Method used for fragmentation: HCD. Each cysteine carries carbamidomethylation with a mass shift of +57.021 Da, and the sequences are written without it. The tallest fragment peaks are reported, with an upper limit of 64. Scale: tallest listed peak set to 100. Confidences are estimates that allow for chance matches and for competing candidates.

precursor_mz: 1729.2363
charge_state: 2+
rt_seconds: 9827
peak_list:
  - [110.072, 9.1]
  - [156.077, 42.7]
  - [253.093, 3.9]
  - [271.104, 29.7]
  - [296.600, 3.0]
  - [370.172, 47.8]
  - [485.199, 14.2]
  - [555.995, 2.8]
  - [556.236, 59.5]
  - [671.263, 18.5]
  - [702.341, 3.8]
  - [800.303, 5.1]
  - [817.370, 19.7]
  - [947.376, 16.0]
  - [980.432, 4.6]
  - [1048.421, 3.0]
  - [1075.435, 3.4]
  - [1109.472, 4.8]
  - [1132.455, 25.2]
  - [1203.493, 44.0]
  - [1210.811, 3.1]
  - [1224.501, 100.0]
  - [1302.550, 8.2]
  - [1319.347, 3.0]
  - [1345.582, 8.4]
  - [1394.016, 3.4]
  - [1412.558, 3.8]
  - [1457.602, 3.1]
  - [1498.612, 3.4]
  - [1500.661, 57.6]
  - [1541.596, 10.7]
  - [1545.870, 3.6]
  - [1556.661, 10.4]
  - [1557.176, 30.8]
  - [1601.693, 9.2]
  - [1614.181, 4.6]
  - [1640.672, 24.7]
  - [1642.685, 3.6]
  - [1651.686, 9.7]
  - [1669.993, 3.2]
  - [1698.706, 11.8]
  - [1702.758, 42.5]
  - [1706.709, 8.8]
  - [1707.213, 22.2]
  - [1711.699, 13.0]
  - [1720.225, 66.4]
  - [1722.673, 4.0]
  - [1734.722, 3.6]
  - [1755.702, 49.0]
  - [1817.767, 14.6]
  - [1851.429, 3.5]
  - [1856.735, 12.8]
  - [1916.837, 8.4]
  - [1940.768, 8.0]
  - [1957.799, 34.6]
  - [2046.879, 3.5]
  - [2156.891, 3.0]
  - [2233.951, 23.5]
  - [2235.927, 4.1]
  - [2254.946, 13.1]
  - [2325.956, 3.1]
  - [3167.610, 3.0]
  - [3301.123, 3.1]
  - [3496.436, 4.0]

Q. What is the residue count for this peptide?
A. It contains 31 residues.

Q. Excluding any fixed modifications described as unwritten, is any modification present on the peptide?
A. No, nothing to report.

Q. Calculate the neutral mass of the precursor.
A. 3456.458 Da [(m/z − 1.00728) × 2].

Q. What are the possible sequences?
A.
- TEDSIRDYEDGMEVDTTPTVAGQFEDADVDH, 99%

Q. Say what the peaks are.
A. y(1) (156.077), y(2) (271.104), y(3) (370.172), y(4) (485.199), y(5) (556.236), y(6) (671.263), y(7) (800.303), y(8) (947.376), y(9) (1075.435), y(10) (1132.455), y(11) (1203.493), y(12) (1302.550), y(14) (1500.661), y(15) (1601.693), y(16) (1702.758), y(17) (1817.767), y(18) (1916.837), y(21) (2233.951), y(28)^2 (1556.661), y(29)^2 (1614.181), b(6) (702.341), b(7) (817.370), b(8) (980.432), b(9) (1109.472), b(10) (1224.501), b(12) (1412.558), b(13) (1541.596), b(14) (1640.672), b(15) (1755.702), b(16) (1856.735), b(17) (1957.799), b(20) (2254.946), b(30)^2 (1651.686), y(2)-H2O (253.093), b(17)-NH3 (1940.768), b(30)-H2O^2 (1642.685), prec-H2O^2 (1720.225), Imm-H (110.072)

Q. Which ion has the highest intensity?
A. That's b(10) at m/z 1224.501, in other words the first 10 residues (TEDSIRDYED), charge 1+.

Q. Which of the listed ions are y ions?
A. y1, y2, y3, y4, y5, y6, y7, y8, y9, y10, y11, y12, y14, y15, y16, y17, y18, y21, y28 and y29.